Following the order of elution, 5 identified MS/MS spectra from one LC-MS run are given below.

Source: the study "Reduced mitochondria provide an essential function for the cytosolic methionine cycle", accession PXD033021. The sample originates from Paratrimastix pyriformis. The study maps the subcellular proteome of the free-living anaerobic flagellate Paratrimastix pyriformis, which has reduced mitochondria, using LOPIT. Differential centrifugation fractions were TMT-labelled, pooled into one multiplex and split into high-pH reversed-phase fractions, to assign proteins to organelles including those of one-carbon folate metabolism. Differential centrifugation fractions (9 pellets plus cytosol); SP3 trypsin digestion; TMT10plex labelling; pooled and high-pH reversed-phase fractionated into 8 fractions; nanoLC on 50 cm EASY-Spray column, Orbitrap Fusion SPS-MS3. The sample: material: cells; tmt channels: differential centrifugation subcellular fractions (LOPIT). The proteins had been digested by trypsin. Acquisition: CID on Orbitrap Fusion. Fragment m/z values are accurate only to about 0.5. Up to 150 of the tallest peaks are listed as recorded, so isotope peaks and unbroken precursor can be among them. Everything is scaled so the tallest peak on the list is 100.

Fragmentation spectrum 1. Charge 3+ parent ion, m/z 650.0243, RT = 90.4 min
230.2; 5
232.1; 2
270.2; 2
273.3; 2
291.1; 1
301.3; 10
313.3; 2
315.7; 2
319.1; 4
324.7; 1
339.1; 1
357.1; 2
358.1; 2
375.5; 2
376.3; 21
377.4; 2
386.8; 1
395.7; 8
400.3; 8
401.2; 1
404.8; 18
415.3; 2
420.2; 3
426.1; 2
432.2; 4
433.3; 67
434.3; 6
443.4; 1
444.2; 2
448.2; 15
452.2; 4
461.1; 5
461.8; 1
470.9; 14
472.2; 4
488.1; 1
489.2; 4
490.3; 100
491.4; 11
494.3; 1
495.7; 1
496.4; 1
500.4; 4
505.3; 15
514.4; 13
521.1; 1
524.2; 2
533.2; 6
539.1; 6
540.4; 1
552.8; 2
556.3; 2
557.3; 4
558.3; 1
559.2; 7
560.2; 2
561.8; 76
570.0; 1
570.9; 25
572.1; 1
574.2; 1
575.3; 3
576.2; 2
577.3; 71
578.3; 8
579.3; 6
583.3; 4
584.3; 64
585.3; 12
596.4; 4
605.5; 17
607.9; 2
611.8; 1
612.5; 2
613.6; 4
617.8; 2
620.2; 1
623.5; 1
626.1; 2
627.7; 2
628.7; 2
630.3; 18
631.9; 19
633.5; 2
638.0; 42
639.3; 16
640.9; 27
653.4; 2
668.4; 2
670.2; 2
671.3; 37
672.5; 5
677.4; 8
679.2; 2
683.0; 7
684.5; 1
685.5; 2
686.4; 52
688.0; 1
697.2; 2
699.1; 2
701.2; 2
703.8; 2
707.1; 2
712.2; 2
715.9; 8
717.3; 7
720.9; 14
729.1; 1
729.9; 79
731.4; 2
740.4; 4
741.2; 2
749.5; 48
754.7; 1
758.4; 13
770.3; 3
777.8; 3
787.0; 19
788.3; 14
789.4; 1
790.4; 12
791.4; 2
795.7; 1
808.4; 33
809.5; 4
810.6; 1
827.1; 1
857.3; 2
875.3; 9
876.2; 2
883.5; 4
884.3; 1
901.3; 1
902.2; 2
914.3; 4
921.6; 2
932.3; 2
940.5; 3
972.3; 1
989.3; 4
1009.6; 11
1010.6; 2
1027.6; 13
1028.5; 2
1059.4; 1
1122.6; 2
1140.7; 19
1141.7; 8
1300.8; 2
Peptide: [+229.1629]-AVAISPDGSLC[+57.0215]ASGGK[+229.1629]
Confidence: 0.99
Assigned peaks:
mz,ion
376.3,y1
433.3,y2
490.3,y3
577.3,y4
808.4,y6
404.8,y6²⁺
533.2,y9²⁺
639.3,y11²⁺
683.0,y12²⁺
301.3,b1
400.3,b2
584.3,b4
671.3,b5
883.5,b7
940.5,b8
470.9,b8²⁺
1027.6,b9
514.4,b9²⁺
1140.7,b10
570.9,b10²⁺
686.4,b12²⁺
729.9,b13²⁺
758.4,b14²⁺
787.0,b15²⁺
415.3,y2-H2O
472.2,y3-H2O
790.4,y6-H2O
1009.6,b9-H2O
561.8,b10-H2O²⁺
677.4,b12-H2O²⁺
720.9,b13-H2O²⁺
749.5,b14-H2O²⁺
630.3,y5-H2O or y11-H2O²⁺
377.4,y1 13C
401.2,b2 13C
434.3,y2 13C
491.4,y3 13C
578.3,y4 13C
585.3,b4 13C
672.5,b5 13C
791.4,y6-H2O 13C
809.5,y6 13C
884.3,b7 13C
1010.6,b9-H2O 13C
1028.5,b9 13C
1141.7,b10 13C

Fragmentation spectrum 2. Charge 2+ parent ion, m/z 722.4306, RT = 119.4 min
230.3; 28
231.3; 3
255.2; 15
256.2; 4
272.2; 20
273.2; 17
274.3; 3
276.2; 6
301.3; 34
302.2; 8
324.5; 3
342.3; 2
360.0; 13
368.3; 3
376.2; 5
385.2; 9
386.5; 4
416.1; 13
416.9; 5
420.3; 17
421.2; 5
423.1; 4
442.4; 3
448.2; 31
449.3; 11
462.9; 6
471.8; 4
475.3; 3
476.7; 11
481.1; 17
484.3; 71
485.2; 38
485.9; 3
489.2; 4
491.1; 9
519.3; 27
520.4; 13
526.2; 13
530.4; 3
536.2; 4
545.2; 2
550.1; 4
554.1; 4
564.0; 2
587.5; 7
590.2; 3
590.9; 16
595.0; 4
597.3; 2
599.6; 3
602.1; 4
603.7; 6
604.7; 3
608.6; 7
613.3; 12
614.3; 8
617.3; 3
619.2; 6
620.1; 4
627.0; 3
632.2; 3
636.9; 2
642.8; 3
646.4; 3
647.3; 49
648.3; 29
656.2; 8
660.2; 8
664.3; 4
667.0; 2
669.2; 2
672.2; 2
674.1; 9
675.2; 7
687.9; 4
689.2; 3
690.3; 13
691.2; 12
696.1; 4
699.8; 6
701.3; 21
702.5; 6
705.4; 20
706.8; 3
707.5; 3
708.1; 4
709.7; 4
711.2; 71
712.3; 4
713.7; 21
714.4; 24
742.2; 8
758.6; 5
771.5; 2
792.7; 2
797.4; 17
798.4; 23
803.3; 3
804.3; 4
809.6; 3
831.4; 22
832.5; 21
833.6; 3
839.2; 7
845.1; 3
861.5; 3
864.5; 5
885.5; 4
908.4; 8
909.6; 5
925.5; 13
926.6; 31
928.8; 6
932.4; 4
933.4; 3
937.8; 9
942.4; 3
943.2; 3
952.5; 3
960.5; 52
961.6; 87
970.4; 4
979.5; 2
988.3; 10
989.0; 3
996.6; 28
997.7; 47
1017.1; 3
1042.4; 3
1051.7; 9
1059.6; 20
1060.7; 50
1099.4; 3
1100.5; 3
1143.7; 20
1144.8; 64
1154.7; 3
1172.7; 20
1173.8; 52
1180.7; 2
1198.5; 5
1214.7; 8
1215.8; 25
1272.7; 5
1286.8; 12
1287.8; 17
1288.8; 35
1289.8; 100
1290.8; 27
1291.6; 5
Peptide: [+229.1629]-AFAQALEVIPR
Confidence: 0.99
Assigned peaks:
mz,ion
272.2,y2
385.2,y3
484.3,y4
613.3,y5
797.4,y7
925.5,y8
996.6,y9
1143.7,y10
301.3,b1
448.2,b2
519.3,b3
647.3,b4
831.4,b6
960.5,b7
1059.6,b8
1172.7,b9
701.3,b5-NH3
1154.7,b9-H2O
420.3,a2
713.7,prec-H2O²⁺
449.3,b2 13C
702.5,b5-NH3 13C

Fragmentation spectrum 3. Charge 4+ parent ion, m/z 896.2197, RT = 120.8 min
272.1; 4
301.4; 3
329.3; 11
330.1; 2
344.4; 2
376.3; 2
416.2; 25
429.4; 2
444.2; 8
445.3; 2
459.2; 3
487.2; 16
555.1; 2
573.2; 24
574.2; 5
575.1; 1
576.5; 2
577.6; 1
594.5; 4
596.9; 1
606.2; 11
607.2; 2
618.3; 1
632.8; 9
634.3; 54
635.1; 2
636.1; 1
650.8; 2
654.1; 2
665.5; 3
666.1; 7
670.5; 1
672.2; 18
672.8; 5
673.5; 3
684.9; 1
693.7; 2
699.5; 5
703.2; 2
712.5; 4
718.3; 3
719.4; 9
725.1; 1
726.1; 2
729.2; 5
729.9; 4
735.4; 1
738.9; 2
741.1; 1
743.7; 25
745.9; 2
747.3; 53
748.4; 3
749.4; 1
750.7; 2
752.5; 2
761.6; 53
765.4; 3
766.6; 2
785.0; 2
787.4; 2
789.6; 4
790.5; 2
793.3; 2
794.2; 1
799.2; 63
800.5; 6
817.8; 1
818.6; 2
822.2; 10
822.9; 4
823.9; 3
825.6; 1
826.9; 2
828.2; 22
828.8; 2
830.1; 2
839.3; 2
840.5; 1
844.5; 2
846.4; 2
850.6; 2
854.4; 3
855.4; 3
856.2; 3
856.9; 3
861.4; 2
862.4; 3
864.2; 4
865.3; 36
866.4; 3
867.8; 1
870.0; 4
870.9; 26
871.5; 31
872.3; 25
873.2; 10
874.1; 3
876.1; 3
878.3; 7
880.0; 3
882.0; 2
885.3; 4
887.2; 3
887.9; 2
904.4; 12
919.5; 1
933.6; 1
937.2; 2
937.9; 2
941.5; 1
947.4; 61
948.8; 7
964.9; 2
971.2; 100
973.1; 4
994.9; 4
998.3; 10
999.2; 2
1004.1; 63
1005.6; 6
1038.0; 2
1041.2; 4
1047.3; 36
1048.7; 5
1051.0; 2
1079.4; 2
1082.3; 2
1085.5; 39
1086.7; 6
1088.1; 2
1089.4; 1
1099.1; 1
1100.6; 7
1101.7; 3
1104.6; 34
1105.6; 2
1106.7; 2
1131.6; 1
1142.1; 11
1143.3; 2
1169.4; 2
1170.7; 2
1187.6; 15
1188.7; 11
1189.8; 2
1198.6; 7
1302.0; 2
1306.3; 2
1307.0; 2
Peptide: [+229.1629]-NLHLDDK[+229.1629]YPGVANVTGEISEVEAVEDGPR
Confidence: 0.99
Assigned peaks:
mz,ion
272.1,y2
329.3,y3
444.2,y4
573.2,y5
672.2,y6
971.2,y9
1187.6,y11
743.7,y14²⁺
998.3,b14²⁺
1048.7,b15²⁺
1142.1,b17²⁺
761.6,b17³⁺
799.2,b18³⁺
828.2,b19³⁺
871.5,b20³⁺
904.4,b21³⁺
947.4,b22³⁺
1004.1,b24³⁺
1085.5,b26³⁺
1104.6,b27³⁺
854.4,y8-H2O
1169.4,y11-H2O
822.2,b5 or b19-H2O³⁺
445.3,y4 13C
574.2,y5 13C
1188.7,y11 13C

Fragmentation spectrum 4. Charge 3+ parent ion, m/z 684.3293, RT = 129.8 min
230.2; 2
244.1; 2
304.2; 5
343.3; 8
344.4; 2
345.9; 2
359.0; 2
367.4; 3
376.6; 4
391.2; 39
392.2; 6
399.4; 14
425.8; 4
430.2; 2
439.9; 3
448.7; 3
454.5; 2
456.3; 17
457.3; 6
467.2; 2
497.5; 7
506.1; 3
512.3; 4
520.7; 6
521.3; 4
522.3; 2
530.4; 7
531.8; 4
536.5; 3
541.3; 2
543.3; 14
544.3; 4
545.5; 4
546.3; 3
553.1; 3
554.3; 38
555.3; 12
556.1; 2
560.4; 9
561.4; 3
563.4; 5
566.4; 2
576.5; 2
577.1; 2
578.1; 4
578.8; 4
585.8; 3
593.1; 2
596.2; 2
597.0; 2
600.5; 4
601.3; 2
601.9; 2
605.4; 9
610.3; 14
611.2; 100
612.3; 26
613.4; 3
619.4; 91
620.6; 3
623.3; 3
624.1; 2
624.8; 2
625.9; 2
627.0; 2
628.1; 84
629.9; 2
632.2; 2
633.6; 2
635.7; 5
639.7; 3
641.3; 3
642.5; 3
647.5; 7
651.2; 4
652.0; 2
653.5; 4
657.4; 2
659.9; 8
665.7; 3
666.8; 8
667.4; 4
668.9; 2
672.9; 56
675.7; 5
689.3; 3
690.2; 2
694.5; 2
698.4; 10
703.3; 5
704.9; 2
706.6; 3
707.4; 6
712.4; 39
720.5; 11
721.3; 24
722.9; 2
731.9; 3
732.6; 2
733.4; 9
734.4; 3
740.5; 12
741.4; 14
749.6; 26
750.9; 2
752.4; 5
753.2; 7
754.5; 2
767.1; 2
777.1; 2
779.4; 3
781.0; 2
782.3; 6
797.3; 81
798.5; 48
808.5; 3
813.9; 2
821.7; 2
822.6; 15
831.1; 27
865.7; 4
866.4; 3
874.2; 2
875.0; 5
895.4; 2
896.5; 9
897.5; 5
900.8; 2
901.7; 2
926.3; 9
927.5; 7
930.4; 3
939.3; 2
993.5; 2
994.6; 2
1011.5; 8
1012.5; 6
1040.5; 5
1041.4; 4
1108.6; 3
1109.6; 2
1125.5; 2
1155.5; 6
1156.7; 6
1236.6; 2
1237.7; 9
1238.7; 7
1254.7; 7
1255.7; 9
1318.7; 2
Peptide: [+229.1629]-ILSW[+3.9949]YDNEWGYSER
Confidence: 0.90
Assigned peaks:
mz,ion
304.2,y2
391.2,y3
611.2,y5
797.3,y6
399.4,y6²⁺
926.3,y7
1040.5,y8
520.7,y8²⁺
1155.5,y9
343.3,b1
456.3,b2
543.3,b3
733.4,b4
896.5,b5
1011.5,b6
1125.5,b7
628.1,b8²⁺
721.3,b9²⁺
749.6,b10²⁺
831.1,b11²⁺
779.4,y6-H2O
993.5,b6-H2O
740.5,b10-H2O²⁺
554.3,y4 or b7-H2O²⁺
392.2,y3 13C
457.3,b2 13C
544.3,b3 13C
612.3,y5 13C
734.4,b4 13C
897.5,b5 13C
1012.5,b6 13C
1041.4,y8 13C

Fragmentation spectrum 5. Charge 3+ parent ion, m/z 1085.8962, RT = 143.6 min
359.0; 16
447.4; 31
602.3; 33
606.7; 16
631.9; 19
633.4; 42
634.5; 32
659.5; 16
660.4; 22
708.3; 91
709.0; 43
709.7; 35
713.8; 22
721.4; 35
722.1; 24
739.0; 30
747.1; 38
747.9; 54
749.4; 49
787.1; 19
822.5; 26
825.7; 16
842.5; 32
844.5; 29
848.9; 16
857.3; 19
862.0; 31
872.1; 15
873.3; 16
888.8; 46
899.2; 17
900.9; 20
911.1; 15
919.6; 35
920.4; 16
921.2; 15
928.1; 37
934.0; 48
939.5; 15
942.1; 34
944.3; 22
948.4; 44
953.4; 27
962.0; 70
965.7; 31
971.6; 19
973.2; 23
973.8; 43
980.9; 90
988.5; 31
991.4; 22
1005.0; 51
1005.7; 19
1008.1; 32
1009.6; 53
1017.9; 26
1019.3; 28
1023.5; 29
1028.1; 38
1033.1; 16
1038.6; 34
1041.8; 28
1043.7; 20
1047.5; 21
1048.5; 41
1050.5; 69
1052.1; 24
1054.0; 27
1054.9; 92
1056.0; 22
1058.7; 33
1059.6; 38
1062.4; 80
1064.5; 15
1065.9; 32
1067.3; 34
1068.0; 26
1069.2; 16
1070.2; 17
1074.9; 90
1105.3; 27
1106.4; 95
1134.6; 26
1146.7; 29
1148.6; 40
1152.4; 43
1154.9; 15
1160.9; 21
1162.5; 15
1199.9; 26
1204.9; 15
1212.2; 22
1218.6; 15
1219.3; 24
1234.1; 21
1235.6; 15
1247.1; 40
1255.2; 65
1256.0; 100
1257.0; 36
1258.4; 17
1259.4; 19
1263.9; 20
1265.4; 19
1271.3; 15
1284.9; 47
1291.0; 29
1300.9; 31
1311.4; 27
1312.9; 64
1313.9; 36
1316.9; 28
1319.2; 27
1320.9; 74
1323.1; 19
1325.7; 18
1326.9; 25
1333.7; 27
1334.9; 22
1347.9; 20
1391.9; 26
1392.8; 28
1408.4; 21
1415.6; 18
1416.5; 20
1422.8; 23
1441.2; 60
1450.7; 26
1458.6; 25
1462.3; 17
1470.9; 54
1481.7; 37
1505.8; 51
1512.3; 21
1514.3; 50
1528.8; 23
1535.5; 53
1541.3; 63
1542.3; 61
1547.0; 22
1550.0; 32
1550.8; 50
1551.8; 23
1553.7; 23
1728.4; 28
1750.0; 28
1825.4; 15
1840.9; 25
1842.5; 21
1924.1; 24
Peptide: [+229.1629]-AGPFGQIFRPDNFVFGQTGAGN[+0.9840]NWAK[+229.1629]
Confidence: 0.85
Lower-ranked matches: [+229.1629]-AGPFGQIFRPDNFVFGQTGAGNN[+0.9840]WAK[+229.1629], probability 0.10
These differ only in where the modification sits.
Assigned peaks, assuming the first:
mz,ion
447.4,y2
633.4,y3
919.6,y6
1148.6,y9
1333.7,y11
1840.9,y15
1235.6,y20²⁺
602.3,b4
659.5,b5
1300.9,b10
1415.6,b11
888.8,b14²⁺
962.0,b15²⁺
1054.9,b17²⁺
1255.2,b22²⁺
844.5,y5-H2O
1047.5,y8 or b8
1105.3,b18²⁺ or y18²⁺